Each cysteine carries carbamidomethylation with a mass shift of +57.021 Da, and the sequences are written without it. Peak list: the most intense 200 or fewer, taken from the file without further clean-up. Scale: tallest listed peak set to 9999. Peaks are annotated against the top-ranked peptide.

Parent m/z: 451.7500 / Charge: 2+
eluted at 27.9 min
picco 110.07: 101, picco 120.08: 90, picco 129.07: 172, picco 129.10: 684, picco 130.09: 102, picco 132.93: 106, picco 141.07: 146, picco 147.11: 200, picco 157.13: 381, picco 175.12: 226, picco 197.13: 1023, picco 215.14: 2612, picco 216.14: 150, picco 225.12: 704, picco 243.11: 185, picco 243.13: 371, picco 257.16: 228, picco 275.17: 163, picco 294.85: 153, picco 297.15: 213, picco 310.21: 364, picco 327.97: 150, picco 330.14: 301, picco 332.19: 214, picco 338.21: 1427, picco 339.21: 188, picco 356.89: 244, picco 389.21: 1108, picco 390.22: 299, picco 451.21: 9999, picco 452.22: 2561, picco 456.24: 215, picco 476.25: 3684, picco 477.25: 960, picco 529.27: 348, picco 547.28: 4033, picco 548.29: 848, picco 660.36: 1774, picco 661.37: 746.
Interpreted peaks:
- y1, 147.11
- y2, 275.17
- y3, 332.19
- y4, 389.21
- y5, 476.25
- y6, 547.28
- y7, 660.36
- b2, 243.13
- y1-H2O, 129.10
- y1-NH3, 130.09
- y2-H2O, 257.16
- y6-H2O, 529.27
- b2-H2O, 225.12
- b3-H2O, 338.21
- a2, 215.14
- int. GGQ, 243.11
- int. SGGQ, 330.14
- a2 13C, 216.14
- b3-H2O 13C, 339.21
- y4 13C, 390.22
- y5 13C, 477.25
- y6 13C, 548.29
- y7 13C, 661.37
Best candidate: ELLASGGQK
ID confidence: 0.99
Mods: none; Elemental formula: C38H67N11O14; Calculated mass: 901.4869 Da; Protein match: UBX domain-containing protein 6 (UBXN6, Q9BZV1); Protein positions: 378-386; Organism: Homo sapiens; Precursor neutral mass: 901.485 Da

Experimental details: Biological source: Homo sapiens. Precursors were fragmented using HCD.